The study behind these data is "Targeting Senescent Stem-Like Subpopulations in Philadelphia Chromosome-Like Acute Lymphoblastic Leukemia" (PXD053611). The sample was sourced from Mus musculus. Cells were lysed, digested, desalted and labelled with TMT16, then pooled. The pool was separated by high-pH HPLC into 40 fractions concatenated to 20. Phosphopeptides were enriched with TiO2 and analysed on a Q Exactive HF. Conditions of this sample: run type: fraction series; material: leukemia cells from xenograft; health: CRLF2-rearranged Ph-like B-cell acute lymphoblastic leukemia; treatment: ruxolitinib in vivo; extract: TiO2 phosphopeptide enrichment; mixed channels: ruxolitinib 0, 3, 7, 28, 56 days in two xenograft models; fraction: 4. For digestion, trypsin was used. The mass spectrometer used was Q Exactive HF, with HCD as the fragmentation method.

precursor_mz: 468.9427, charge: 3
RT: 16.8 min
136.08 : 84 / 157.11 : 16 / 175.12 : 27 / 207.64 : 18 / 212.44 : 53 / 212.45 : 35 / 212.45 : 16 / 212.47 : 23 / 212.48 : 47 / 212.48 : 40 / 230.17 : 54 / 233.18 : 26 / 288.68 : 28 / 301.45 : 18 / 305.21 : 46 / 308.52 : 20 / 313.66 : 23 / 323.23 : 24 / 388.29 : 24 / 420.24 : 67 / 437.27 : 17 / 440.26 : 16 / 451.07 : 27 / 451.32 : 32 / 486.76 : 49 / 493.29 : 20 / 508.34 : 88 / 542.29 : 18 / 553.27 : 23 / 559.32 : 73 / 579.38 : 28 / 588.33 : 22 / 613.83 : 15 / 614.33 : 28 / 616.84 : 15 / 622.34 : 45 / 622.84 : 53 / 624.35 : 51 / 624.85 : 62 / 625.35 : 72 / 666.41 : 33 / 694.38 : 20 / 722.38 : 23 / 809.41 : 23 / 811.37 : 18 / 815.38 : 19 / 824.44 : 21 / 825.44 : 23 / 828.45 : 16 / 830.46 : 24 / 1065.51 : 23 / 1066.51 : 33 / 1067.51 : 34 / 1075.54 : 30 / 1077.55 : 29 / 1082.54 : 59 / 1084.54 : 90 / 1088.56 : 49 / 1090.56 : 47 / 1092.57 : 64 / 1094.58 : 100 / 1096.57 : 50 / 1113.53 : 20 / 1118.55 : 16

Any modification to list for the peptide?
Reportable modification: yes; a TMTpro tag on the N-terminus and a TMTpro tag on K7.

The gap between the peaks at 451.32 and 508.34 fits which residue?
Here the gap is 57.02, a match for glycine (G) with its residue mass of 57.02.

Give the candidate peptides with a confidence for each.
(+304.21)-DRYSAGK(+304.21)
How sure: 0.99

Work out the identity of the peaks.
451.32 is y1 +K(+304.21); 508.34 is y2 +G; 579.38 is y3 +A; 666.41 is y4 +S; 493.29 is y6^2+ +RY; 420.24 is b1 +(+304.21)-D; 288.68 is b2^2+ +R; 559.32 is b2-17; 722.38 is b3-17; 809.41 is b4-17; 136.08 is immonium Y; 305.21 is cleaved tag